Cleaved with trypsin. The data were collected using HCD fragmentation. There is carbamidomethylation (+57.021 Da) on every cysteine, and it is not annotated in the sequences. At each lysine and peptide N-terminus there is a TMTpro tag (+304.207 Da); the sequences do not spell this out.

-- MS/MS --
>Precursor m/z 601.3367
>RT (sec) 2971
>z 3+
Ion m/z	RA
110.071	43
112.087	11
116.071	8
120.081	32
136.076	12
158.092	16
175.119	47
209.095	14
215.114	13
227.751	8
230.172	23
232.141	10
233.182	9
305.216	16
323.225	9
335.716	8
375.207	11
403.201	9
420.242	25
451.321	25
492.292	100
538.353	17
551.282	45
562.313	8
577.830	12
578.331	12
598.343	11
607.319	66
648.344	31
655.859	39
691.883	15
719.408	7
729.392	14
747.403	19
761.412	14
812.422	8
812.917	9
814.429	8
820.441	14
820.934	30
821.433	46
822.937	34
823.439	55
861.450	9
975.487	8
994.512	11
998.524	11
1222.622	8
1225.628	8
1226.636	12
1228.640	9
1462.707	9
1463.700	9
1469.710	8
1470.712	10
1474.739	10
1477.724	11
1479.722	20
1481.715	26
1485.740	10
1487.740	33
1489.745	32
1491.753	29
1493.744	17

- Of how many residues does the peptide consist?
  Residue count: 10.

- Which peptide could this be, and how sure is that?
  DLDKDDFLGR
Est. probability: 99%
Runners-up: none found

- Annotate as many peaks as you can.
  175.119: y1 | 232.141: y2 | 492.292: y4 | 607.319: y5 | 577.830: y7(2+) | 691.883: y9(2+) | 420.242: b1 | 648.344: b3 | 598.343: b5(2+) | 655.859: b6(2+) | 729.392: b7(2+) | 158.092: y1-17 | 215.114: y2-17 | 112.087: immonium R-17 | 120.081: immonium F | 305.216: tag ion | 578.331: y7(2+) isotope

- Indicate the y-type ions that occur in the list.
  y1, y2, y4, y5, y7 and y9.

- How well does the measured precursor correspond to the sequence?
  The mass error is +0.9 ppm, as the calculated m/z is 601.3362.

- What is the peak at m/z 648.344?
  That peak, m/z 648.344, is b3: the first 3 residues (DLD), charge 1+.

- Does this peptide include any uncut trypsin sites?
  1 altogether: after K4.